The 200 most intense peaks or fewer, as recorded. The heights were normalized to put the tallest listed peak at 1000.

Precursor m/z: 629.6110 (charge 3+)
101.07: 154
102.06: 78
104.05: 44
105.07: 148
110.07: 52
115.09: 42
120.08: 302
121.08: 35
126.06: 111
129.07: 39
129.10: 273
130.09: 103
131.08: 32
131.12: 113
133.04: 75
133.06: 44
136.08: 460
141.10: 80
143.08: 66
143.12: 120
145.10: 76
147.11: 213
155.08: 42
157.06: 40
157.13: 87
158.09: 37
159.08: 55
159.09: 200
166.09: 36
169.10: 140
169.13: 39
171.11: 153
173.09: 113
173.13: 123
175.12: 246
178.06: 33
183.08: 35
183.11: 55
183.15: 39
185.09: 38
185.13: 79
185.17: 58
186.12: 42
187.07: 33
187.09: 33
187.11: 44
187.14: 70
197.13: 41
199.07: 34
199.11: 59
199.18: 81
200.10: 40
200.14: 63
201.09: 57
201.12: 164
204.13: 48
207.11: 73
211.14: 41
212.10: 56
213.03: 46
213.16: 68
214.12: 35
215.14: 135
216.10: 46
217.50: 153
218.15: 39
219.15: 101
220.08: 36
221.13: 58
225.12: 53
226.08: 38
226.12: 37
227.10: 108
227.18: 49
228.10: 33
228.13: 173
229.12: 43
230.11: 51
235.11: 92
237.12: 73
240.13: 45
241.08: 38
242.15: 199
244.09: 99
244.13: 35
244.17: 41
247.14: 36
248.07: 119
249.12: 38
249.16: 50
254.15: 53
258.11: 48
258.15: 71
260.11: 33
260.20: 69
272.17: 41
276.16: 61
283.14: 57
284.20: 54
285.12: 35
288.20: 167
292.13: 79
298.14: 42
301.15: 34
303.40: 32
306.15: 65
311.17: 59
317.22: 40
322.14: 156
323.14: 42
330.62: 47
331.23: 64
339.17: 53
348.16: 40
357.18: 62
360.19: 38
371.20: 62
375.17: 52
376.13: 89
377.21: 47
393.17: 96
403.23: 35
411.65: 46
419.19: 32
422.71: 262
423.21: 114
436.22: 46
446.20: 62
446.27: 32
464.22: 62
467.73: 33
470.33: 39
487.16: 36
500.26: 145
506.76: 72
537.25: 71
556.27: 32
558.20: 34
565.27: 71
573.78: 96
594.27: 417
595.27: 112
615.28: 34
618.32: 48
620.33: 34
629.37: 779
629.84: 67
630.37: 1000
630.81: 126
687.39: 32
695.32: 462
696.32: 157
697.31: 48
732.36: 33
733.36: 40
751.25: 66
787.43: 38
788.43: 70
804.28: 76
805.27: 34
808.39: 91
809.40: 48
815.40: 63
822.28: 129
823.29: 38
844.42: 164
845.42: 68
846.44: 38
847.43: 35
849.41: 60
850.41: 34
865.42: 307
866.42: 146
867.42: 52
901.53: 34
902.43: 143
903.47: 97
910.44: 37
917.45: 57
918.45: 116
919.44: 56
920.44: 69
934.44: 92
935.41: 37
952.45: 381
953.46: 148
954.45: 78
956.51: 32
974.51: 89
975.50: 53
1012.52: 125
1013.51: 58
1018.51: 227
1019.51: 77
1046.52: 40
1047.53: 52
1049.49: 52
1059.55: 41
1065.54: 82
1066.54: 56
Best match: SC[Carbamidomethyl]QGSC[Carbamidomethyl]AALSGLTGC[Carbamidomethyl]TTR - almost certain, 99%
Modifications: carbamidomethylation on C2, carbamidomethylation on C6 and carbamidomethylation on C15; Formula: C71H123N25O29S3; Share of listed intensity explained: 23%; Cleavages seen: 13 of 17; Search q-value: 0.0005; Species: Mus musculus; Neutral mass: 1885.811 Da
Assignments: 101.07 is immonium Q, 133.04 is immonium C(cam), 158.09 is y1-NH3, 175.12 is y1, 220.08 is a2, 240.13 is int LSG-H2O, 248.07 is b2, 258.15 is int LSG, 276.16 is y2, 348.16 is y6(2+), 360.19 is y3-NH3, 376.13 is b3, 377.21 is y3, 467.73 is y9-H2O(2+), 537.25 is y4, 594.27 is y5, 595.27 is y5 M+1, 695.32 is y6, 696.32 is y6 M+1, 751.25 is b7, 804.28 is b8-H2O, 805.27 is b8-H2O M+1, 808.39 is y7, 809.40 is y7 M+1, 822.28 is b8, 823.29 is b8 M+1, 865.42 is y8, 866.42 is y8 M+1, 867.42 is y8 M+2, 934.44 is y9-H2O, 952.45 is y9, 953.46 is y9 M+1, 1047.53 is y10-H2O, 1065.54 is y10, 1066.54 is y10 M+1

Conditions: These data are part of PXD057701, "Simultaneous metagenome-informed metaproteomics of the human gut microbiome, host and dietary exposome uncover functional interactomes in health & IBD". The study's record names Homo sapiens and Mus musculus. Proteolysis: trypsin. Fragment ions were generated by HCD.